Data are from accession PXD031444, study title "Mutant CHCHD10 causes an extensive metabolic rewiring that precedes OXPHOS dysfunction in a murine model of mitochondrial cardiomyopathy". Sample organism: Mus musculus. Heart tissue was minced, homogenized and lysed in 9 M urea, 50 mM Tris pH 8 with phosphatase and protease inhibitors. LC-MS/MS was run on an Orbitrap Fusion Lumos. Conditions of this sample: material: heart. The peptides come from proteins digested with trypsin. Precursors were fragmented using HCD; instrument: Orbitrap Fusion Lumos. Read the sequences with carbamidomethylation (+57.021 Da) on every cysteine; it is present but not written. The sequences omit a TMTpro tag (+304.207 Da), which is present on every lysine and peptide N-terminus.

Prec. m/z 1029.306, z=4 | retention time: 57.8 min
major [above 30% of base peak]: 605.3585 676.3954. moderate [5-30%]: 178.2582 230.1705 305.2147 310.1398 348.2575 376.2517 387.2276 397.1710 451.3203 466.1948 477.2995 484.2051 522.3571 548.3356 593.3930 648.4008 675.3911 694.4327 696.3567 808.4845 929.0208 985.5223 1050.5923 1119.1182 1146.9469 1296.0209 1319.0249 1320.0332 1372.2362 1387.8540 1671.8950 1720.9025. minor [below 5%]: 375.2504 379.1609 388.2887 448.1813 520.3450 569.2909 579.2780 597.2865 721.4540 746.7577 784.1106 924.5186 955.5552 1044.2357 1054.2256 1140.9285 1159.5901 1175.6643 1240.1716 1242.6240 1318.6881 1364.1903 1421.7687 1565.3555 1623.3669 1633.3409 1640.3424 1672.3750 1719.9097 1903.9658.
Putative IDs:
1) ATAGAPPDSSLVTYELHSRPEQDKFSQAAK	firm, 99%
Modifications: only the fixed ones
Formula: C163[13C]21H292N42[15N]6O57
Matched intensity: 68%
Cleavages seen: 21 of 29
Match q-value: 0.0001
Measured neutral mass: 4113.195 Da
Residues whose order the peaks leave open: P6-D8, T13-Y14, S18-R19, P20-D23
Fragment matches: 451.3203: y1 +K | 522.3571: y2 +A | 593.3930: y3 +A | 721.4540: y4 +Q | 808.4845: y5 +S | 955.5552: y6 +F | 1387.8540: y7 +K | 694.4327: y7++ | 929.0208: y11++ | 1050.5923: y13++ +SR | 1119.1182: y14++ +H | 1175.6643: y15++ +L | 784.1106: y15+++ | 1240.1716: y16++ +E | 1372.2362: y18++ +TY | 1421.7687: y19++ +V | 1565.3555: y22++ +SSL | 1719.9097: y25++ +PPD | 1146.9469: y25+++ | 376.2517: b1 +A | 477.2995: b2 +T | 548.3356: b3 +A | 605.3585: b4 +G | 676.3954: b5 +A | 985.5223: b8 +PPD | 1159.5901: b10 +SS | 1364.1903: b23++ | 348.2575: a1 | 520.3450: a3 | 648.4008: a5 | 310.1398: internal-PPD | 397.1710: internal-PPDS | 484.2051: internal-PPDSS | 597.2865: internal-PPDSSL | 305.2147: cleaved tag